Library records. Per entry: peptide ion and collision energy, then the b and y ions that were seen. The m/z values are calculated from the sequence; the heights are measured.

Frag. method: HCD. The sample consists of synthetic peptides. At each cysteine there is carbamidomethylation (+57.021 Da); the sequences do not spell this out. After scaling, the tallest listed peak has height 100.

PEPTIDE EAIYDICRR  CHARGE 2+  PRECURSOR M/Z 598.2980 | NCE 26
<pre>
(175.1190 44) y1
(201.0870 26) b2
(302.6710 100) y4²⁺
(314.1711 19) b3
(441.7162 18) y6²⁺
(498.2582 12) y7²⁺
(533.7767 64) y8²⁺
(592.2613 16) b5
(604.3348 38) y4
(719.3617 10) y5
(882.4250 13) y6
(1021.4772 23) b8
</pre>

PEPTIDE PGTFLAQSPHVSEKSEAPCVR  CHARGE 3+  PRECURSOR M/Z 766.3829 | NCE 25
<pre>
(155.0815 6) b2
(256.1292 18) b3
(403.1976 12) b4
(516.2817 12) b5
(531.2708 6) y4
(581.7797 12) y10²⁺
(587.3188 6) b6
(602.3079 12) y5
(631.3139 6) y11²⁺
(715.3774 6) b7
(740.3832 12) b14²⁺
(748.3698 29) y13²⁺
(791.8857 29) y14²⁺
(818.3825 18) y7
(855.9150 35) y15²⁺
(883.9390 12) b17²⁺
(891.4336 100) y16²⁺
(947.9756 53) y17²⁺
(1021.5098 35) y18²⁺
(1072.0337 12) y19²⁺
(1100.5444 18) y20²⁺
(1162.5521 12) y10
</pre>

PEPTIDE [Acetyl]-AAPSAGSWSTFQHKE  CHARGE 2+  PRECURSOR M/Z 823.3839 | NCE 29
<pre>
(185.0921 12) b2
(276.1554 12) y2
(282.1448 5) b3
(369.1768 5) b4
(413.2143 17) y3
(440.2140 1) b5
(497.2354 2) b6
(541.2729 4) y4
(575.2698 1) y9²⁺
(584.2675 2) b7
(603.7805 3) y10²⁺
(639.2991 6) y11²⁺
(682.8151 8) y12²⁺
(688.3413 6) y5
(731.3415 100) y13²⁺
(766.8600 19) y14²⁺
(789.3890 6) y6
(876.4210 15) y7
(1062.5004 11) y8
(1149.5323 8) y9
(1206.5538 20) y10
(1277.5909 7) y11
(1364.6229 7) y12
(1461.6757 6) y13
</pre>

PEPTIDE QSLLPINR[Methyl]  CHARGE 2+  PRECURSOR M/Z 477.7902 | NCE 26
<pre>
(189.1346 2) y1
(216.0979 7) b2
(257.1608 14) y4²⁺
(303.1775 2) y2
(313.7029 2) y5²⁺
(329.1819 10) b3
(416.2616 3) y3
(442.2660 2) b4
(513.3143 100) y4
(626.3984 15) y5
(739.4825 13) y6
(826.5145 4) y7
</pre>

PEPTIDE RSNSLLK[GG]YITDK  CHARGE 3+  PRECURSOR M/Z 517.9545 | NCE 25
<pre>
(147.1128 12) y1
(223.1113 1) b4²⁺
(262.1397 17) y2
(279.6534 11) b5²⁺
(320.1711 3) y5²⁺
(336.1954 4) b6²⁺
(358.1833 5) b3
(363.1874 49) y3
(441.2400 47) y6²⁺
(445.2154 59) b4
(457.2643 29) b7²⁺
(476.2715 33) y4
(497.7820 43) y7²⁺
(538.7960 12) b8²⁺
(554.3240 4) y8²⁺
(558.2994 94) b5
(595.3380 13) b9²⁺
(639.3348 100) y5
(645.8619 6) b10²⁺
(671.3835 82) b6
(703.3754 9) b11²⁺
(881.4727 51) y6
(913.5214 6) b7
(994.5568 24) y7
(1076.5847 2) b8
</pre>

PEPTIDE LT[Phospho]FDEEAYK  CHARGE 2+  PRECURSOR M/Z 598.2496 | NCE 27
<pre>
(147.1128 15) y1
(295.1053 23) b2
(310.1761 16) y2
(381.2133 14) y3
(451.2005 7) y7²⁺
(510.2558 11) y4
(639.2985 23) y5
(754.3254 63) y6
(901.3938 100) y7
(1082.4078 19) y8
</pre>

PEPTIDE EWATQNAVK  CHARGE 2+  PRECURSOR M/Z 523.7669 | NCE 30
<pre>
(147.1128 17) y1
(246.1812 8) y2
(316.1292 7) b2
(317.2183 6) y3
(330.6874 8) y6²⁺
(366.2060 5) y7²⁺
(431.2613 20) y4
(459.2456 2) y8²⁺
(559.3198 31) y5
(660.3675 67) y6
(731.4046 100) y7
(917.4839 2) y8
</pre>

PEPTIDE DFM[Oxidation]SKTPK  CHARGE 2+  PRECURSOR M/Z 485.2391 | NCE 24
<pre>
(147.1128 24) y1
(244.1656 39) y2
(263.1026 15) b2
(345.2133 14) y3
(354.1915 41) y6²⁺
(410.1380 19) b3
(427.7257 100) y7²⁺
(473.3082 6) y4
(497.1701 6) b4
(560.3402 30) y5
(625.2650 11) b5
(707.3756 42) y6
(726.3127 21) b6
(823.3655 4) b7
</pre>